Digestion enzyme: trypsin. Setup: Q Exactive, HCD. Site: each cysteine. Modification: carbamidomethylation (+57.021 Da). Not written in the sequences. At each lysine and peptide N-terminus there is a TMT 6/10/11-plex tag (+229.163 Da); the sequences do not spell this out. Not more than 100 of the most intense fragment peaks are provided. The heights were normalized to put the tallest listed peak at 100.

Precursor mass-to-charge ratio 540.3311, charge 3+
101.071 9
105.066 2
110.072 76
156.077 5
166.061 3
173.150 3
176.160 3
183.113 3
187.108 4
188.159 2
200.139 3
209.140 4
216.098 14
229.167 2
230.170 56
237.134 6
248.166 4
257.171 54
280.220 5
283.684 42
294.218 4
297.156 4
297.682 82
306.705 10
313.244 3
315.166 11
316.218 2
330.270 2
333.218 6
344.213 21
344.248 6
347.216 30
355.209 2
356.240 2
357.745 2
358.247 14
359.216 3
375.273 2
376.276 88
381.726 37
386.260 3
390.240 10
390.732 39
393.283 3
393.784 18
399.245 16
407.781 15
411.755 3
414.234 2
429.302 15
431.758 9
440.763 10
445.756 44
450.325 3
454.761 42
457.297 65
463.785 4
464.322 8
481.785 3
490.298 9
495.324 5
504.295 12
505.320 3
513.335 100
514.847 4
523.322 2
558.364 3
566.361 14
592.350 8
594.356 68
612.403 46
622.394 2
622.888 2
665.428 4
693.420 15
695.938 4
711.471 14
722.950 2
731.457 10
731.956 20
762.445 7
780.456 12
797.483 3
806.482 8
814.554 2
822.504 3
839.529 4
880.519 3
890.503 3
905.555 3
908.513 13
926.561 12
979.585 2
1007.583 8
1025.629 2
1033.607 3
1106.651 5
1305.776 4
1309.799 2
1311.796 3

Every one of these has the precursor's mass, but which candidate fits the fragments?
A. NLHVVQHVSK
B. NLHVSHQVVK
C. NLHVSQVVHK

Option C: NLHVSQVVHK.

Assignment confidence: 99%
What each peak is:
| m/z | ion |
|---|---|
| 513.335 | y2 |
| 376.276 | y1 |
| 297.682 | b3 2+ |
| 110.072 | imm. H |
| 594.356 | b3 |
| 457.297 | b2 |
| 230.170 | whole tag |
| 257.171 | y2 2+ |
| 612.403 | y3 |
| 445.756 | b6-H2O 2+ |
| 454.761 | b6 2+ |
| 390.732 | b5 2+ |
| 381.726 | b5-H2O 2+ |
| 347.216 | b4 2+ |
| 344.213 | b1 |
| 693.420 | b4 |
| 429.302 | a2 |
| 216.098 | internal SQ |
| 711.471 | y4 |
| 566.361 | a3 |
| 908.513 | b6 |
| 926.561 | y6 |
| 504.295 | b7 2+ |
| 780.456 | b5 |
| 315.166 | internal VSQ |
| 306.705 | y3 2+ |
| 101.071 | imm. Q |
| 1007.583 | b7 |
| 762.445 | b5-H2O |
| 237.134 | internal HV |
| 1106.651 | b8 |
| 495.324 | y2-H2O |
| 665.428 | a4 |
| 839.529 | y5 |
| 463.785 | y6 2+ |
| 187.108 | internal VS |
| 297.156 | internal VSQ-H2O |
| 209.140 | internal HV-CO |
| 890.503 | b6-H2O |
| 411.755 | y5-NH3 2+ |
| 822.504 | y5-NH3 |
| 880.519 | a6 |
| 414.234 | internal VSQV |
| 1025.629 | y7 |
| 356.240 | y4 2+ |
| 316.218 | a1 |
| 979.585 | a7 |